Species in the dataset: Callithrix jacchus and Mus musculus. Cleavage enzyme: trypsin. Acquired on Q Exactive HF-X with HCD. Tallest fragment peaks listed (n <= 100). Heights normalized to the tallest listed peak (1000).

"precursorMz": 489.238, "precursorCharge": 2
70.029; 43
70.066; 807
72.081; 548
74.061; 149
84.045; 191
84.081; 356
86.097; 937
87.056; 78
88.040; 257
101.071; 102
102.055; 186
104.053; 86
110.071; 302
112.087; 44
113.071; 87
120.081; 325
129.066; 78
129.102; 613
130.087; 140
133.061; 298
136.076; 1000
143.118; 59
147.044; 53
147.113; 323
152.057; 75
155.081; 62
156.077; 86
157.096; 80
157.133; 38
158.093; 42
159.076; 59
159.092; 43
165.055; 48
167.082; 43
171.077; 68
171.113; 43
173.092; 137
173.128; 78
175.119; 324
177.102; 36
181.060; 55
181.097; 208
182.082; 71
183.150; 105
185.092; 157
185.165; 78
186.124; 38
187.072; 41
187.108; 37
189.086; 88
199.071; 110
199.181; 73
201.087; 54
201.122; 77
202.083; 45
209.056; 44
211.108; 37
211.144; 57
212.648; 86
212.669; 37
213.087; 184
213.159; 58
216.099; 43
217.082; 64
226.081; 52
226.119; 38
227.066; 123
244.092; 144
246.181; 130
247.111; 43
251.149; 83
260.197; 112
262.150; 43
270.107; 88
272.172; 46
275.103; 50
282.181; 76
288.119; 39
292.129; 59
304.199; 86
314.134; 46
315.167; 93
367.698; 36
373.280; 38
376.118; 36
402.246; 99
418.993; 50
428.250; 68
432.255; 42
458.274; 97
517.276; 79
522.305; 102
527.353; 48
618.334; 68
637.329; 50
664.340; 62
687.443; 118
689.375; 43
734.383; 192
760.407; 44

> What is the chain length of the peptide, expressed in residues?
8 amino acid residues.

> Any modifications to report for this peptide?
None.

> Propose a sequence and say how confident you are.
* DQPDFISR (95%)

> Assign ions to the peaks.
imm(P) (70.066) | imm(Q-NH3) (84.045) | imm(L/I) (86.097) | a1 (88.040) | imm(Q) (101.071) | imm(R-NH3) (112.087) | imm(F) (120.081) | y1-NH3 (158.093) | y1 (175.119) | a2 (216.099) | b2-H2O (226.081) | b2-NH3 (227.066) | b2 (244.092) | y2 (262.150) | y6²⁺ (367.698) | y4 (522.305) | y5 (637.329) | y6 (734.383)

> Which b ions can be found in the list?
b2.

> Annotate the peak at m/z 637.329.
Ion y5 is the peak at m/z 637.329: the last 5 residues (DFISR), charge 1+.

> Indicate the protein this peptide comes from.
Dmx like 2 (DMXL2, A0A8I3W6V3, Callithrix jacchus), residues 1922 to 1929.

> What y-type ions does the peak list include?
y1, y2, y4, y5 and y6.